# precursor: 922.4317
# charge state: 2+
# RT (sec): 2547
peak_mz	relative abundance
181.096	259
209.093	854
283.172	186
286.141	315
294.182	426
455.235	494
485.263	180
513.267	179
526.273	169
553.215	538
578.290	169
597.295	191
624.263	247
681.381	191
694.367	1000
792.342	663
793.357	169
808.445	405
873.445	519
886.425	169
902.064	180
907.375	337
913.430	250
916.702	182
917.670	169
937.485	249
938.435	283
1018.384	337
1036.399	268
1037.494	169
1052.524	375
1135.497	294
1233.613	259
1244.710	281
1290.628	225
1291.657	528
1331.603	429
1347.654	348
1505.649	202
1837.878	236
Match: LGDLGGPVVEDPAAPNS[Phospho]R
How sure: firm, 99%
PTMs: phosphorylation on S17
Theoretical neutral mass: 1842.8513 Da
Precursor mass error: -1.3 ppm
Precursor neutral mass: 1842.849 Da
Order not shown by the fragments: L1-D3, L4-G6, P7-V8, P12-A14, P15-R18
Fragment annotation:
- y4, 553.215
- y7, 792.342
- y8, 907.375
- y9, 1036.399
- y10, 1135.497
- y12, 1331.603
- b3, 286.141
- b6, 513.267
- b9, 808.445
- b10, 937.485
- b11, 1052.524
- b14, 1291.657
- y4-H3PO4, 455.235
- y5-H3PO4, 526.273
- y7-H3PO4, 694.367
- y9-H3PO4, 938.435
- y9-H2O, 1018.384
- y10-H3PO4, 1037.494
- y12-H3PO4, 1233.613
- y13-H3PO4, 1290.628
- y14-H3PO4, 1347.654
- prec-H3PO4^2, 873.445
- prec-H2O^2, 913.430

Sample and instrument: Sample details: organism: Hordeum vulgare; strain: Golden Promise; material: embryo; extract: phosphopeptide enrichment (HAMMOC, titania). The digestion used trypsin. Data were collected on TripleTOF 5600.